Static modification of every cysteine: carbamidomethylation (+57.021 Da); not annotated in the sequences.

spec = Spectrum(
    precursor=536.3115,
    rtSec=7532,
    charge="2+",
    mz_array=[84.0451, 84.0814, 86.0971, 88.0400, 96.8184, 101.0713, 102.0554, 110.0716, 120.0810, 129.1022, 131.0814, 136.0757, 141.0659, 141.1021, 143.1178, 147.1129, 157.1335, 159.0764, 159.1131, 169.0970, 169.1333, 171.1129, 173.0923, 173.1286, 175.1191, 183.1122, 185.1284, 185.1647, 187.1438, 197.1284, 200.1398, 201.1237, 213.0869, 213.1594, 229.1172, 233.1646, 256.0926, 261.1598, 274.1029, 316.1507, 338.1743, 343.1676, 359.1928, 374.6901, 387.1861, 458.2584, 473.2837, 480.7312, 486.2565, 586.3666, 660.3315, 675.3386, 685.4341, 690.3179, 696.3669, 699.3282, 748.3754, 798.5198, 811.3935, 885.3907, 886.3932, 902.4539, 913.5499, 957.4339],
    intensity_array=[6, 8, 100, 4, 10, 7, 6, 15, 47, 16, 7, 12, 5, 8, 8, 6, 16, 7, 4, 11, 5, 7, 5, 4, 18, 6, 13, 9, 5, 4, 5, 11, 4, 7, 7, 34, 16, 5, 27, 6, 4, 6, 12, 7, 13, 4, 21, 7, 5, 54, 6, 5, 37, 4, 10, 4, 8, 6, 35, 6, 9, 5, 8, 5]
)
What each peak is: y1 175.1191 | y4 473.2837 | y5 586.3666 | y6 685.4341 | y7 798.5198 | y8 913.5499 | b2 159.0764 | b3 274.1029 | b4 387.1861 | b5 486.2565 | b2-H2O 141.0659 | b3-H2O 256.0926 | a2 131.0814 | a4 359.1928 | a5 458.2584 | int LV-CO 185.1647 | int DL-CO 201.1237 | int LV 213.1594 | int DL 229.1172 | int SDL 316.1507 | immonium L/I 86.0971 | immonium D 88.0400
Interpretation: ASDLVILNAR
Posterior probability: 99%
Modifications: none; Formula: C46H82N14O15; Share of listed intensity explained: 49%; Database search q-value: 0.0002; Precursor neutral mass: 1070.608 Da; Residues the ladder does not order: A1-S2, L7-A9

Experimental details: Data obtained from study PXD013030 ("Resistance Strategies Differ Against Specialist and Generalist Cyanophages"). Experimental condition: organism: Synechococcus; treatment: uninfected. The proteins were cleaved with trypsin. Run on Q Exactive, fragmented with HCD.